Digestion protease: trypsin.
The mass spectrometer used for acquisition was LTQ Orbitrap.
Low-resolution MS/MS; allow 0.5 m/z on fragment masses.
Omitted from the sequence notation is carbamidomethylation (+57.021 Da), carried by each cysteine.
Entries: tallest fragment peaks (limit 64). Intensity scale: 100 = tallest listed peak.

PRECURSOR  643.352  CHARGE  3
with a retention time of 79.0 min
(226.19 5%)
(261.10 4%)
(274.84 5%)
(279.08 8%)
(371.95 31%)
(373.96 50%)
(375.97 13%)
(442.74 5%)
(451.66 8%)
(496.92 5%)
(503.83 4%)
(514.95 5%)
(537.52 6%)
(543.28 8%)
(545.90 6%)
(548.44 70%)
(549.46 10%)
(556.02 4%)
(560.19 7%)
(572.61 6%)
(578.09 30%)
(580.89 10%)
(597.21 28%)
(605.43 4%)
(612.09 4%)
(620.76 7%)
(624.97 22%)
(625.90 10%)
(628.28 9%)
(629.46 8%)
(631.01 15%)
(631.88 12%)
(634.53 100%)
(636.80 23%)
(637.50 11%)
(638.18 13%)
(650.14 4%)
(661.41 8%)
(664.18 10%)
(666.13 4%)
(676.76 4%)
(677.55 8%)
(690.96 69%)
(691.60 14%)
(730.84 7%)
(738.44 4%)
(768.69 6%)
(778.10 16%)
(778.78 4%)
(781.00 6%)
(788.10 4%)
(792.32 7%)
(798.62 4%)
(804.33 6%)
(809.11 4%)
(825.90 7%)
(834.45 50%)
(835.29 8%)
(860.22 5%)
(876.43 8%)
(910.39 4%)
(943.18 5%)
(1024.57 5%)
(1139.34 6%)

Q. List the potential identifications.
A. LFILDHHDYLIPYLR, high

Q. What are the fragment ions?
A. 226.19 -> y3++, 261.10 -> b2, 373.96 -> b3, 548.44 -> y4, 549.46 -> y4 iso1, 578.09 -> b9++, 634.53 -> b10++, 637.50 -> precursor-H2O+++, 661.41 -> y5, 664.18 -> y10++, 690.96 -> b11++, 778.10 -> y12++, 834.45 -> y13++, 876.43 -> b7

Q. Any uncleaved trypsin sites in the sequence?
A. None.

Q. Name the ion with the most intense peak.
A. mz=634.53; ion=b10++; description=the first 10 residues (LFILDHHDYL), charge 2+

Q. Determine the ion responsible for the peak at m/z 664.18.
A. The peak at m/z 664.18 comes from y10++, that is, the last 10 residues (HHDYLIPYLR), charge 2+.

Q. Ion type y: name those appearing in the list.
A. y3, y4, y5, y10, y12 and y13.